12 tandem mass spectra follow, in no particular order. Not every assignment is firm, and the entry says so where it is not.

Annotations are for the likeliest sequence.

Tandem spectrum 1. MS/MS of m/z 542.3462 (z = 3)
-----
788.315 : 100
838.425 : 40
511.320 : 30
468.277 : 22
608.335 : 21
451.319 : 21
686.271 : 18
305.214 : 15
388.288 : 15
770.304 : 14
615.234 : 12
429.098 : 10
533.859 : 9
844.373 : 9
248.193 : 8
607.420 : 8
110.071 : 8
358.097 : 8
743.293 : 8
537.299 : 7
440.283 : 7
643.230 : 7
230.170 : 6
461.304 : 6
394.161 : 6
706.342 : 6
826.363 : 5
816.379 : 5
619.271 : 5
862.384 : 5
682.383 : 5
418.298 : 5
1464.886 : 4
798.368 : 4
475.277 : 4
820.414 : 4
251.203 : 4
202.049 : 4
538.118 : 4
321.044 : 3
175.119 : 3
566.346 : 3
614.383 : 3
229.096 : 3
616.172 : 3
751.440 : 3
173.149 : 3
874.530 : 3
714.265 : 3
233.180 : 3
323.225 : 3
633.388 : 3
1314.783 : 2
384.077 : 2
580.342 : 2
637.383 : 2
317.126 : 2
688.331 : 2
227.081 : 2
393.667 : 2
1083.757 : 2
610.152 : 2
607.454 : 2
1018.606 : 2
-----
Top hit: unknown

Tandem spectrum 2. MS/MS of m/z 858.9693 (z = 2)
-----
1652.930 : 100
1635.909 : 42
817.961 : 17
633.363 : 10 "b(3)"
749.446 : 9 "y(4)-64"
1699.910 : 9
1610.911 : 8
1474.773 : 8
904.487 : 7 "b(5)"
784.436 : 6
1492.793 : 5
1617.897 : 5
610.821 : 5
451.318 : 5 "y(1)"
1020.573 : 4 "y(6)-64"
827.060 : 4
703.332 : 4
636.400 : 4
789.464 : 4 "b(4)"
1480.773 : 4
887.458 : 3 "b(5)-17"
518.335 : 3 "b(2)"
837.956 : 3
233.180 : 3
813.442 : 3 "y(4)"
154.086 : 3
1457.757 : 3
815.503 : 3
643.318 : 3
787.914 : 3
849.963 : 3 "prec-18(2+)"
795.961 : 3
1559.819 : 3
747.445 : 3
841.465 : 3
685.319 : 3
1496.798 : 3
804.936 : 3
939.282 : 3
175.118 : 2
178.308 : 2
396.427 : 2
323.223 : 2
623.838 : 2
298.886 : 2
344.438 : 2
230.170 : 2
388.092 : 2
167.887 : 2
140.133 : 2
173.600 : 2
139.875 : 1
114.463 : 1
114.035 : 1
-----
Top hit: [TMTpro]-GRDRDSM[Oxidation]QK[TMTpro]
Confidence: 0.70
Other candidates: none in contention

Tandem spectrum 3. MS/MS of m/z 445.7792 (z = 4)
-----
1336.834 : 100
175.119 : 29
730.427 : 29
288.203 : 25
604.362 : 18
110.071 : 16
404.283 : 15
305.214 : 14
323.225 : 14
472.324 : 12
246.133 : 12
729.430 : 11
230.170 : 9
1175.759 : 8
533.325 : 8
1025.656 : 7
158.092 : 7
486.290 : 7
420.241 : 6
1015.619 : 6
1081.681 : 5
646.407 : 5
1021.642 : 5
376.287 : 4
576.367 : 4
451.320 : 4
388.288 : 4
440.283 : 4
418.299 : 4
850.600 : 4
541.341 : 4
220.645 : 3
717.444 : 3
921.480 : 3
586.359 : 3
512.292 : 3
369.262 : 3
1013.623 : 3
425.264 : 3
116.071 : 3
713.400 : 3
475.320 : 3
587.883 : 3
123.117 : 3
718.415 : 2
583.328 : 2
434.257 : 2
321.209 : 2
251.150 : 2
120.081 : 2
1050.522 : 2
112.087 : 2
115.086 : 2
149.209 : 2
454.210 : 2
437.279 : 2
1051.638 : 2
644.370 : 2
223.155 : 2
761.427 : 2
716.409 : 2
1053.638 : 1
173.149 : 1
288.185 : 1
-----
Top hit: no reliable match

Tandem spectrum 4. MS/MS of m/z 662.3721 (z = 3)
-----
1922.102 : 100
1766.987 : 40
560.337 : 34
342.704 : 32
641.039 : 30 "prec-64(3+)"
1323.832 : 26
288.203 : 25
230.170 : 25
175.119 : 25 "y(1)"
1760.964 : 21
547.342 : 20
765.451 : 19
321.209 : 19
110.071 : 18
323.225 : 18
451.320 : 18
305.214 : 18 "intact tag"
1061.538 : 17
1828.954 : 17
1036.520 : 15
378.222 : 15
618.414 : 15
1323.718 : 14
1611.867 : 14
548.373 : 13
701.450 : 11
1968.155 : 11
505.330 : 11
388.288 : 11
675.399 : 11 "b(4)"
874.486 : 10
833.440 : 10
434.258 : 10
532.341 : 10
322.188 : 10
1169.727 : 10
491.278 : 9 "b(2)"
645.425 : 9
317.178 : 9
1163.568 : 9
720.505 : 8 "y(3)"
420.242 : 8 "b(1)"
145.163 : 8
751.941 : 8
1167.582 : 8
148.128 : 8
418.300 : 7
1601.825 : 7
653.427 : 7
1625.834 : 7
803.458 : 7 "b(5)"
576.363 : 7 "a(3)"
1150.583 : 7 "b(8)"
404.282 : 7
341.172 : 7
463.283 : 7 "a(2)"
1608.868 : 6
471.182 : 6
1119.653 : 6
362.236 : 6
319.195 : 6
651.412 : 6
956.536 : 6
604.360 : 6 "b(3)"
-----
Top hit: [TMTpro]-DAIAQAEM[Oxidation]DLK[TMTpro]R
Confidence: 0.90
Other candidates: none in contention

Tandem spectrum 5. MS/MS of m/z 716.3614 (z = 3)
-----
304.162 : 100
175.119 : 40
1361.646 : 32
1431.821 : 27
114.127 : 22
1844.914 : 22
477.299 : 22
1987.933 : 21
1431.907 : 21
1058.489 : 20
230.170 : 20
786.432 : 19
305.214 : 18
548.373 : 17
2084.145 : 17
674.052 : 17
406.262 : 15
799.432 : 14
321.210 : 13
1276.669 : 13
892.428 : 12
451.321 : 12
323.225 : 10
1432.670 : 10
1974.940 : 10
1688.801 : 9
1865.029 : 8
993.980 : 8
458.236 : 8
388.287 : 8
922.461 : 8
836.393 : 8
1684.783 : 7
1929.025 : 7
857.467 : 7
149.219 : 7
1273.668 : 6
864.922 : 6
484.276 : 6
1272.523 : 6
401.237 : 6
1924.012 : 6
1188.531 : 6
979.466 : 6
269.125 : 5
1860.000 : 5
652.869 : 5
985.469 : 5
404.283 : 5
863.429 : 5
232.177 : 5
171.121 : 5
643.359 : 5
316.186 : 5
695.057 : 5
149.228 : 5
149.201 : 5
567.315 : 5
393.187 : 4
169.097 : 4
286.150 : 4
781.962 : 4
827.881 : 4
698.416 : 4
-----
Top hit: unknown

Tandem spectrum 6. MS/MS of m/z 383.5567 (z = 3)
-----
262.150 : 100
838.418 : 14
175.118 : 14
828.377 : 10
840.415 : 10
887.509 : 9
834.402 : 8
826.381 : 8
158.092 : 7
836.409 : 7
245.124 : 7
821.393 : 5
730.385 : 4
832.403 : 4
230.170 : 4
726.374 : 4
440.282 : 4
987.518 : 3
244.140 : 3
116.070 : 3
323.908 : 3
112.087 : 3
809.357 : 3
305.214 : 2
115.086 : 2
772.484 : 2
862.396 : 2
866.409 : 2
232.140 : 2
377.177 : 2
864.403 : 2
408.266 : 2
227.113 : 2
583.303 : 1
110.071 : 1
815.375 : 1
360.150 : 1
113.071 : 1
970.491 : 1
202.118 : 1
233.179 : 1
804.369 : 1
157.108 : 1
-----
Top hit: unknown

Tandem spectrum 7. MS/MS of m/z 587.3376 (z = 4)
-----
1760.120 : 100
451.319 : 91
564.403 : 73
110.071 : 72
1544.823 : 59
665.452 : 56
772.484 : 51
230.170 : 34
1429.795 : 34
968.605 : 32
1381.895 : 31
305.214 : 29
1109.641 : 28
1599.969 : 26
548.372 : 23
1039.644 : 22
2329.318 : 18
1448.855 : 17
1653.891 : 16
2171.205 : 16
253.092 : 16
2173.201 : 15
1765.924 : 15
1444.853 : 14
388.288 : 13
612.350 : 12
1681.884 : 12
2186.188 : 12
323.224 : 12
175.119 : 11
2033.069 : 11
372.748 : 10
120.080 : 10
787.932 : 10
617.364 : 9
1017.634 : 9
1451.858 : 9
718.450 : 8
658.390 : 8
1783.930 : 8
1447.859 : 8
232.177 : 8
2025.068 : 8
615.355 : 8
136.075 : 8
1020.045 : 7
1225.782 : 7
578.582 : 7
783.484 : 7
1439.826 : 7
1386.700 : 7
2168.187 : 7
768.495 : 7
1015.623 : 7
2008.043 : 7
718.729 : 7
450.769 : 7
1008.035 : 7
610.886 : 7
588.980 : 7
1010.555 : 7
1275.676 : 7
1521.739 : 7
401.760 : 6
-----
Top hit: unknown

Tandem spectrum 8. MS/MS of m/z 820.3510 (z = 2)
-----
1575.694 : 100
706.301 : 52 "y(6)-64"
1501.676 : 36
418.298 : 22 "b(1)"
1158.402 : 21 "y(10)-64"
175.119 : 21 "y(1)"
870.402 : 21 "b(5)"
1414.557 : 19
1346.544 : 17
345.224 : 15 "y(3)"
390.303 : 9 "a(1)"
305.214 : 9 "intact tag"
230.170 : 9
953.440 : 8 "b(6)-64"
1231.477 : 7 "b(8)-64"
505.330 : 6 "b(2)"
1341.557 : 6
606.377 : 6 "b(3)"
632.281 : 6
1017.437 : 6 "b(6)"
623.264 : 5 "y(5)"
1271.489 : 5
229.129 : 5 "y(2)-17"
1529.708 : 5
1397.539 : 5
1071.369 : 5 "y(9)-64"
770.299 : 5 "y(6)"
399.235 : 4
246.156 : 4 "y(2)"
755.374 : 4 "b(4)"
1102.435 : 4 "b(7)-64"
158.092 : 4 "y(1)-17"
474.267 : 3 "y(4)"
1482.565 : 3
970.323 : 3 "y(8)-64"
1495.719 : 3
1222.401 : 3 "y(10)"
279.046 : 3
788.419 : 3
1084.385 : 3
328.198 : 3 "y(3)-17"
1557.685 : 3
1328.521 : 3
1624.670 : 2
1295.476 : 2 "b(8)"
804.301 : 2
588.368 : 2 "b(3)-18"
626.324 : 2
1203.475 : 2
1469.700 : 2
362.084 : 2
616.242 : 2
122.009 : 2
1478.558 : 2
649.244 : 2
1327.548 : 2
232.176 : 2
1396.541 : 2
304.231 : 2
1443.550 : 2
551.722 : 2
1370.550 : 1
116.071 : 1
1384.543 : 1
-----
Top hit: [+304.2071]-LSTC[+45.9877]DM[+15.9949]C[+45.9877]EVAR
Confidence: 0.90
Other candidates: none in contention

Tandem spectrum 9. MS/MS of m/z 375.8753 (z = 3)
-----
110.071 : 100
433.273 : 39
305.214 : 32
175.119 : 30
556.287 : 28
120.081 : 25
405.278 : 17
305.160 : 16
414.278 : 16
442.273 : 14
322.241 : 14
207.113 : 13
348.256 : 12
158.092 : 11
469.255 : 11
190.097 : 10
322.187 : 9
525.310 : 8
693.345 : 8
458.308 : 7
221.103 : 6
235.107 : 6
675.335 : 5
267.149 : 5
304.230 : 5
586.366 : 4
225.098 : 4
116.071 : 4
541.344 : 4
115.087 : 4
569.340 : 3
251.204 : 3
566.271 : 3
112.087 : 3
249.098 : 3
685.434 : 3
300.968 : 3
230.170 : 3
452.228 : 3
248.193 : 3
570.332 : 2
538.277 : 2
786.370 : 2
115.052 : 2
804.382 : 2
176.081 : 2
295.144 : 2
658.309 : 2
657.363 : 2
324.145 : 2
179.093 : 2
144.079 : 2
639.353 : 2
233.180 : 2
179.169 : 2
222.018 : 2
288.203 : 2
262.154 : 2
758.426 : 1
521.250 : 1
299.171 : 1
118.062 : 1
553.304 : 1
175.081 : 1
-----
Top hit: not identified

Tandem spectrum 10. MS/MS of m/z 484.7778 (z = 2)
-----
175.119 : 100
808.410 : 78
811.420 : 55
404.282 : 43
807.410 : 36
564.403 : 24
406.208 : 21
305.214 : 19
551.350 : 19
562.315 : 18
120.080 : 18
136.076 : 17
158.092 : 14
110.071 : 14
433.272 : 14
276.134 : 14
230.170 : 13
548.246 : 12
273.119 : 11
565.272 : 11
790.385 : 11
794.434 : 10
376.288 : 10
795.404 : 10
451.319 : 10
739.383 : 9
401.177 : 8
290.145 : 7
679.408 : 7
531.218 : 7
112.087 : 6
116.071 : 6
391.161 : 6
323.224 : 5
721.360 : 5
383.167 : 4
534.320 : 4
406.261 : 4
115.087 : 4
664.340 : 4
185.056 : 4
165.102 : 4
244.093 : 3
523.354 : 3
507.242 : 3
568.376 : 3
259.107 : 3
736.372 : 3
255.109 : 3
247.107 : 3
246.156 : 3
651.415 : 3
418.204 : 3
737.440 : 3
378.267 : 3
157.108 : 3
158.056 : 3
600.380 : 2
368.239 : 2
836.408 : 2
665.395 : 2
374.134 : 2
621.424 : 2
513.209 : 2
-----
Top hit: unidentified

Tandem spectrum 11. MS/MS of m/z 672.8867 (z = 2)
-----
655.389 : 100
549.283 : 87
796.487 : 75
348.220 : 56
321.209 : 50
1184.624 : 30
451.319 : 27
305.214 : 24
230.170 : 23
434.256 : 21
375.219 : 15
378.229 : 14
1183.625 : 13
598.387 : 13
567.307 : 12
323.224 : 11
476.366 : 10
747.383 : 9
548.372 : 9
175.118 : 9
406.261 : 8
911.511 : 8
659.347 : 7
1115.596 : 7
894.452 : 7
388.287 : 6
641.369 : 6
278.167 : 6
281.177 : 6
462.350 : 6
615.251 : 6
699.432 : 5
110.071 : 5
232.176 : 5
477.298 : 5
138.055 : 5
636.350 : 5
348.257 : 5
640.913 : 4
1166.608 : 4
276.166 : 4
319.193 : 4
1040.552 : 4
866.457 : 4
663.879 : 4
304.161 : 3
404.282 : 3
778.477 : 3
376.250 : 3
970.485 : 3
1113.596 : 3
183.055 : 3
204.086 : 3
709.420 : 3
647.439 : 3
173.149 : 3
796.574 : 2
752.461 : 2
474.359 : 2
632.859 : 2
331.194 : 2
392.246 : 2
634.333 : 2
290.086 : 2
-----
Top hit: none found

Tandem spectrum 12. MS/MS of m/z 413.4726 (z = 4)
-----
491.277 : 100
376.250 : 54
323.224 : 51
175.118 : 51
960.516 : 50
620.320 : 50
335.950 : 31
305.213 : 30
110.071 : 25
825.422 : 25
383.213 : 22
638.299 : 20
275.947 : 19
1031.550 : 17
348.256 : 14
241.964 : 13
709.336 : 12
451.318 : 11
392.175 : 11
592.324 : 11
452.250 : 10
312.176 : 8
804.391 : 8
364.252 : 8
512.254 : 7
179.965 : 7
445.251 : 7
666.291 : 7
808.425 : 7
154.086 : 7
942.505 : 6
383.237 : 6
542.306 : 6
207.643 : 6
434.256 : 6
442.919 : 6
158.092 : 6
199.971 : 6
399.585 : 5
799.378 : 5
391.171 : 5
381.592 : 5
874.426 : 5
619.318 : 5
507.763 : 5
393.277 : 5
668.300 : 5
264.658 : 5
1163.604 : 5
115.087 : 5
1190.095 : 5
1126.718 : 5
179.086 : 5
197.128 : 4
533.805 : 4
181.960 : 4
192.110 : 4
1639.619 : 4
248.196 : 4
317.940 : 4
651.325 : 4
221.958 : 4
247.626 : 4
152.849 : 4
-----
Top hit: no peptide assigned

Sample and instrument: The biological source of the sample is Mus musculus. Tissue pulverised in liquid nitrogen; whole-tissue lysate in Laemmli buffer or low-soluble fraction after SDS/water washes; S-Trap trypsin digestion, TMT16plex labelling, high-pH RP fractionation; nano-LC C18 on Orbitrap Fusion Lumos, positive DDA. The peptides result from digestion with trypsin. The instrument used was Orbitrap Fusion Lumos.